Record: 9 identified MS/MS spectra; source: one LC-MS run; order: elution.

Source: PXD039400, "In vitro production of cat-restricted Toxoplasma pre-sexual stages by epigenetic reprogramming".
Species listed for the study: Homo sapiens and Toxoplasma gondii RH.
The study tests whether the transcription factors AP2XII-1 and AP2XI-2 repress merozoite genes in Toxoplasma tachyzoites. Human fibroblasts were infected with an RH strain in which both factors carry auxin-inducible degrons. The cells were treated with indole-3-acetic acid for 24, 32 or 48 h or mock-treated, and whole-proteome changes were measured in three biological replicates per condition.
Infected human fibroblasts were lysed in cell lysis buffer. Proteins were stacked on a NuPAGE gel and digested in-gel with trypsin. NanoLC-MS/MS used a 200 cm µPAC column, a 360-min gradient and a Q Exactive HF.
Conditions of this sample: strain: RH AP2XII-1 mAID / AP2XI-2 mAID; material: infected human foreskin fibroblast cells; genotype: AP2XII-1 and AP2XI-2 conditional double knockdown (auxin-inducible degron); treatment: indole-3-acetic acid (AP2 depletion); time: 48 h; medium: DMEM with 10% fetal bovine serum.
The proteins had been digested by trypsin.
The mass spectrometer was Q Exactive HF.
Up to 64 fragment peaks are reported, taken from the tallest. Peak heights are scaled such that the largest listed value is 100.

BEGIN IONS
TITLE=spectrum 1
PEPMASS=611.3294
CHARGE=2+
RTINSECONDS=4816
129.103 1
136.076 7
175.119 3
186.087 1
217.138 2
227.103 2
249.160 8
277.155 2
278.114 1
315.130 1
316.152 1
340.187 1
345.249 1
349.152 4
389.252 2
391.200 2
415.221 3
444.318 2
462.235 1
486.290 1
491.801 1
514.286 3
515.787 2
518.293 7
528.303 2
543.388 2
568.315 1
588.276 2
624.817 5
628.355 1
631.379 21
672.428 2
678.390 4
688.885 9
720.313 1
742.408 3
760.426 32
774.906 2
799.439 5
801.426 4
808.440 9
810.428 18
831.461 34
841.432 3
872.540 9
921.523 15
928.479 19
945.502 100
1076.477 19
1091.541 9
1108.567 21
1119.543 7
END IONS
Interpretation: LYNAEIELTR 99%
Order not shown by the fragments: L8-T9
Peaks accounted for:
136.076 immonium Y
175.119 y1
186.087 internal-NA
249.160 a2
277.155 b2
278.114 internal-YN
315.130 internal-NAE
349.152 internal-YNA
389.252 y3
391.200 b3
462.235 b4
518.293 y4
631.379 y5
742.408 y6-18
760.426 y6
831.461 y7
928.479 b8-18
945.502 y8
1091.541 y9-17
1108.567 y9

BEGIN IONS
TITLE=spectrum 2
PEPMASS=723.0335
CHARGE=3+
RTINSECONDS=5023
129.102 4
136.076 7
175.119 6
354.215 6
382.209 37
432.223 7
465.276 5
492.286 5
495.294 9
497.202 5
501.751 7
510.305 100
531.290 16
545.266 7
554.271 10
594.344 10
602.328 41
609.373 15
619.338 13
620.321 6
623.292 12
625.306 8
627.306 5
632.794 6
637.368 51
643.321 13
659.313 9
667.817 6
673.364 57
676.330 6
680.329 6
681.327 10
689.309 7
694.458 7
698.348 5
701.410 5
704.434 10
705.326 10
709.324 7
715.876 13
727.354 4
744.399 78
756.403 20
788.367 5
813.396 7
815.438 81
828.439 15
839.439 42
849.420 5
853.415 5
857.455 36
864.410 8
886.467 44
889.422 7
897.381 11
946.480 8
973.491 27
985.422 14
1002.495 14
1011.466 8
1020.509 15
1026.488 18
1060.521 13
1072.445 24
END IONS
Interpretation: FVHSTALTYSSSAAAAAVQER 99%
Taxon: Toxoplasma gondii
Order not shown by the fragments: F1-A6, Q19-E20
Peaks accounted for:
136.076 immonium Y
175.119 y1
432.223 y3
501.751 b9-18^2
531.290 y4
545.266 b10-18^2
554.271 b10^2
602.328 y5
625.306 b6-18
643.321 b6
667.817 b13-18^2
673.364 y6
744.399 y7
756.403 b7
815.438 y8
839.439 b8-18
857.455 b8
886.467 y9
973.491 y10
1002.495 b9-18
1020.509 b9

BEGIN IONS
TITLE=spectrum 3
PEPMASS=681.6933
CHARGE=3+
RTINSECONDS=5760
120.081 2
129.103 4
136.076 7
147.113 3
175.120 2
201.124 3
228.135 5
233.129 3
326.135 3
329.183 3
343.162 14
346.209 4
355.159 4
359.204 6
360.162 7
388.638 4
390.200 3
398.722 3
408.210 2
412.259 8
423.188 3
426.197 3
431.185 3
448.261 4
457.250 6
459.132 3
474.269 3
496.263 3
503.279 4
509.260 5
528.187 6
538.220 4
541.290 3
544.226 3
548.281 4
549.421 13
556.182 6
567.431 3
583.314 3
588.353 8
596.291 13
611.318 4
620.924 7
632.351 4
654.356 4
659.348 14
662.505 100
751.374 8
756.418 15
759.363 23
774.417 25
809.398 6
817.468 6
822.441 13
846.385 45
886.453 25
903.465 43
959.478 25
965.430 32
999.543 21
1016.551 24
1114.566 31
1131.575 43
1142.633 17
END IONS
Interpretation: LKEALNSLSQLSYSTSSSK 90%
Taxon: Homo sapiens
Order not shown by the fragments: L1-S7, L8-Q10
Peaks accounted for:
129.103 y1-18
136.076 immonium Y
147.113 y1
390.200 y4-18
408.210 y4
509.260 y5
596.291 y6
756.418 b7
759.363 y7
846.385 y8
959.478 y9

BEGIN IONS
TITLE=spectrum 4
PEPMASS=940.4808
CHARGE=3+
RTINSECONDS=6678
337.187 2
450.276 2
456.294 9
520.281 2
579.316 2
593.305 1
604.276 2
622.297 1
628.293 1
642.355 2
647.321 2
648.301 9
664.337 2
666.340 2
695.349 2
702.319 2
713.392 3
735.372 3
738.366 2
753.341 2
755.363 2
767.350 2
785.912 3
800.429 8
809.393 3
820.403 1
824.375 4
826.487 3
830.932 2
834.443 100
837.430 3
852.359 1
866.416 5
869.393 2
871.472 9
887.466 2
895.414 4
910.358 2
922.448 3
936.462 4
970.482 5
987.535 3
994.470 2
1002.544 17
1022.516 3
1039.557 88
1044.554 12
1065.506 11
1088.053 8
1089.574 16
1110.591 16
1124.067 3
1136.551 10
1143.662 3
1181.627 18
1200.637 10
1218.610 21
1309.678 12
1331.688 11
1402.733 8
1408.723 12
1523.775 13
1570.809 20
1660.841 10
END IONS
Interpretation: LASTSNAGAIC[+57.0215]LHDVQAAPAASAADAPLR 90%
Taxon: Toxoplasma gondii
Order not shown by the fragments: L1-A7, G8-C11, D14-V15, P19-A20, A24-D25, A26-R29
Peaks accounted for:
456.294 y4
520.281 y11^2
628.293 b7-17
642.355 y6
713.392 y7
755.363 b9-18
800.429 y8
830.932 y17^2
871.472 y9
887.466 y18^2
1022.516 y11-17
1039.557 y11
1088.053 y22^2
1110.591 y12
1181.627 y13
1309.678 y14
1523.775 y16
1660.841 y17

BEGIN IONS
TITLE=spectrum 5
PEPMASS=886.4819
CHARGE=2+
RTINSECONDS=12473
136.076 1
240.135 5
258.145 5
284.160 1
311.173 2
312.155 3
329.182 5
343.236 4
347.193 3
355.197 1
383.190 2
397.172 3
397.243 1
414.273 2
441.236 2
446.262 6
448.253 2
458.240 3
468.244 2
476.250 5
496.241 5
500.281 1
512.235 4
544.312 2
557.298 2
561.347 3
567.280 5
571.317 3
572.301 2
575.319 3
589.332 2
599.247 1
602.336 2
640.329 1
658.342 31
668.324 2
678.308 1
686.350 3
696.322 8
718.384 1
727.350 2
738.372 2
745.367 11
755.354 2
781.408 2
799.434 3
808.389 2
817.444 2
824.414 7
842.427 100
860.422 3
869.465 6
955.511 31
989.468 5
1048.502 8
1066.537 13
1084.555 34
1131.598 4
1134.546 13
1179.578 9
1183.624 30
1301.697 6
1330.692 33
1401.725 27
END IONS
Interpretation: LSGIAFVELPSPDVAEK 99%
Taxon: Toxoplasma gondii
Order not shown by the fragments: L1-G3, P12-D13, A15-K17
Peaks accounted for:
240.135 b3-18
258.145 b3
312.155 internal-PDV
329.182 y3-18
347.193 y3
383.190 internal-PDVA
397.172 internal-PSPD
446.262 y4
496.241 internal-PSPDV
512.235 internal-PDVAE
567.280 internal-PSPDVA
589.332 b6
640.329 y6-18
658.342 y6
745.367 y7
799.434 b8-18
817.444 b8
824.414 y8-18
842.427 y8
955.511 y9
1066.537 y10-18
1084.555 y10
1183.624 y11
1330.692 y12
1401.725 y13

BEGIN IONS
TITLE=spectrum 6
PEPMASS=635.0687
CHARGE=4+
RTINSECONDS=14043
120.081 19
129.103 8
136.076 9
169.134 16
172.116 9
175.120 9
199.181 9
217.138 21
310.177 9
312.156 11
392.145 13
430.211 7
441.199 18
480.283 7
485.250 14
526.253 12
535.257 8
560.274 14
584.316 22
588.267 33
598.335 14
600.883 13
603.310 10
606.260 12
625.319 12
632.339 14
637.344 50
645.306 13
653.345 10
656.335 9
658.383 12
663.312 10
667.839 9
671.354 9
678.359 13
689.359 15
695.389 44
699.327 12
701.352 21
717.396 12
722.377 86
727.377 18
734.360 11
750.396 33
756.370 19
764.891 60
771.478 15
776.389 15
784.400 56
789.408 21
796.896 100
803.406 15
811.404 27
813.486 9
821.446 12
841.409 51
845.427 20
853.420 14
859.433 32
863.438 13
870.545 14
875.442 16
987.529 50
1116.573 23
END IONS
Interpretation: MLPVDEFLPVM[+15.9949]FDKHPVSEYK 90%
Taxon: Homo sapiens
Order not shown by the fragments: M1-L8, P9-D13, S18-E19, Y20-K21
Peaks accounted for:
120.081 immonium F
129.103 y1-18
136.076 immonium Y
217.138 a2
310.177 y2
312.156 internal-PVD
392.145 internal-DEF
441.199 internal-PVDE
526.253 y4
588.267 internal-PVDEF
606.260 internal-PVM[+15.9949]FD
625.319 y5
701.352 internal-PVDEFL
722.377 y6
734.360 internal-PVM[+15.9949]FDK
764.891 y13-64^2
796.896 y13^2
859.433 y7
987.529 y8

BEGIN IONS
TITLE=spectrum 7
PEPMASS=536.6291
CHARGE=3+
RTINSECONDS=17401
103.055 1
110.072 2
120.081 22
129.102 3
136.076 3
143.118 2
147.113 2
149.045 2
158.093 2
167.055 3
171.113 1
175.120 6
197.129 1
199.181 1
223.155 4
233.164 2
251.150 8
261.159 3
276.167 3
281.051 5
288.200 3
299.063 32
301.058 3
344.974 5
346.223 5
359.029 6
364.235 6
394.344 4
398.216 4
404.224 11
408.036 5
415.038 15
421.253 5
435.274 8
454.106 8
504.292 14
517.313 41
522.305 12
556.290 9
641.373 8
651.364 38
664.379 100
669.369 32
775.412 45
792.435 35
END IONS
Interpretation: HLIASFFQFLQTR 99%
Taxon: Toxoplasma gondii
Order not shown by the fragments: H1-L2
Peaks accounted for:
110.072 immonium H
120.081 immonium F
158.093 y1-17
175.120 y1
223.155 a2
233.164 internal-FL-28
251.150 b2
261.159 internal-FL
276.167 y2
346.223 b3-18
364.235 b3
404.224 y3
435.274 b4
504.292 b5-18
517.313 y4
522.305 b5
641.373 a6
651.364 b6-18
664.379 y5
669.369 b6
775.412 y6-17
792.435 y6

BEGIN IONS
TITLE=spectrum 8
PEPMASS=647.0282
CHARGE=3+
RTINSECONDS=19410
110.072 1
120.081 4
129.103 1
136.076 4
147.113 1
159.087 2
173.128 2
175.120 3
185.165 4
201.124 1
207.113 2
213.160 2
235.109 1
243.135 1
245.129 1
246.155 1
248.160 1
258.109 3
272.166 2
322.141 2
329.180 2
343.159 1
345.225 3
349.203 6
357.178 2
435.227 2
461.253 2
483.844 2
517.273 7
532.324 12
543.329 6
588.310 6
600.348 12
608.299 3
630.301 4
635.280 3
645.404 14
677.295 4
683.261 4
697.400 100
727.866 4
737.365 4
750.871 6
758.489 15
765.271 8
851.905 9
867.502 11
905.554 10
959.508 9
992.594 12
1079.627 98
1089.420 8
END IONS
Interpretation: ADAVLGLGDFLGIPGPLSAR 90%
Taxon: Toxoplasma gondii
Order not shown by the fragments: A1-A3, L5-G8, D9-L11, G12-I13, P16-S18
Peaks accounted for:
120.081 immonium F
175.120 y1
246.155 y2
258.109 b3
272.166 y5^2
329.180 a4
343.159 internal-GLGD
349.203 y7^2
357.178 b4
543.329 y5
600.348 y6
697.400 b8
867.502 y9
Likely also present: LVSSFLLPFLR/2 at m/z 646.39, with b2 213.160, y4 532.324, y6 758.489, y8 992.594, y9 1079.627

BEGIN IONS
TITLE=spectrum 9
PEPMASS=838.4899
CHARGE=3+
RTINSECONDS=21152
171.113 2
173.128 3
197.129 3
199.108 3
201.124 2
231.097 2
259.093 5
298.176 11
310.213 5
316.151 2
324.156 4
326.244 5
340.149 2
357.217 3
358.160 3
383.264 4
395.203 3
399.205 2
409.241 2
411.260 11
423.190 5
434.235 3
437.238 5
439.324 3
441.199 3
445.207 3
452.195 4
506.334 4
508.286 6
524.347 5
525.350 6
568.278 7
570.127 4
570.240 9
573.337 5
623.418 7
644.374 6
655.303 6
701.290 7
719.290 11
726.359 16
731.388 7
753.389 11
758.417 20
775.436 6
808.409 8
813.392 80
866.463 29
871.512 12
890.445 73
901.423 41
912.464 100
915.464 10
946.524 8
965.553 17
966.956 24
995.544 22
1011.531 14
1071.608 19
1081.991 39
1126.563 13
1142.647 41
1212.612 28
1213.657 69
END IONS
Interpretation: TPVILVLLADQHAASLLNAAQQVK 90%
Taxon: Toxoplasma gondii
Order not shown by the fragments: T1-P2, L7-A13, S15-L16, A20-K24
Peaks accounted for:
171.113 a2
199.108 b2
298.176 b3
310.213 internal-PVI
326.244 internal-VIL
357.217 y3-17
383.264 a4
411.260 b4
506.334 b5-18
524.347 b5
573.337 y5
623.418 b6
644.374 y6
731.388 y14-17^2
758.417 y7
871.512 y8
1071.608 y10
1142.647 y11